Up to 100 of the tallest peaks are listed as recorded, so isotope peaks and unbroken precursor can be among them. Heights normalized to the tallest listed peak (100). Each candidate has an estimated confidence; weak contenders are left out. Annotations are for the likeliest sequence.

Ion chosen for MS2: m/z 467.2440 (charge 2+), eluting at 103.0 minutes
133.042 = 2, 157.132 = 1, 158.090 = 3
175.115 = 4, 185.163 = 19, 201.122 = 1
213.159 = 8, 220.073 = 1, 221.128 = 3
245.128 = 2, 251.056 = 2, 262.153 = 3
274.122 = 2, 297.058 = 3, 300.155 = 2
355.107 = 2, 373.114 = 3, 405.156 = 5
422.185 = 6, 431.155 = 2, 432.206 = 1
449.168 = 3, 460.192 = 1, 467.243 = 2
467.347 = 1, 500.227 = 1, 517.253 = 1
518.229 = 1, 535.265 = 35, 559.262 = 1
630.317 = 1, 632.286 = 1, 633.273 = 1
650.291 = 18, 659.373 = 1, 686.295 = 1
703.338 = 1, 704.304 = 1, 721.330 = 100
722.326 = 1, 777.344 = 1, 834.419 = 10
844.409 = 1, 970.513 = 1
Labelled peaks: 262.153 -> y2; 422.185 -> y3; 535.265 -> y4; 650.291 -> y5; 721.330 -> y6; 834.419 -> y7; 213.159 -> b2; 158.090 -> y1-NH3; 245.128 -> y2-NH3; 405.156 -> y3-NH3; 517.253 -> y4-H2O; 518.229 -> y4-NH3; 632.286 -> y5-H2O; 633.273 -> y5-NH3; 704.304 -> y6-NH3; 185.163 -> a2; 467.243 -> prec++; 274.122 -> int LC[Carbamidomethyl]; 300.155 -> int IAD; 133.042 -> imm(C(cam))
Call: VIADLC[Carbamidomethyl]SR, 99%
Formula: C38H68N12O13S
Matched intensity: 87%
Bond coverage: 6 of 7
Neutral mass: 932.473 Da

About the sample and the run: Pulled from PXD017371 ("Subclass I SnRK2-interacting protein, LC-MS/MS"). In terms of species, the sample is from Arabidopsis thaliana. Conditions of this sample: material: seedlings, GFP immunoprecipitate; extract: anti-GFP co-immunoprecipitation. Peptides were generated by digestion with trypsin. Tandem mass spectra were obtained on TripleTOF 5600.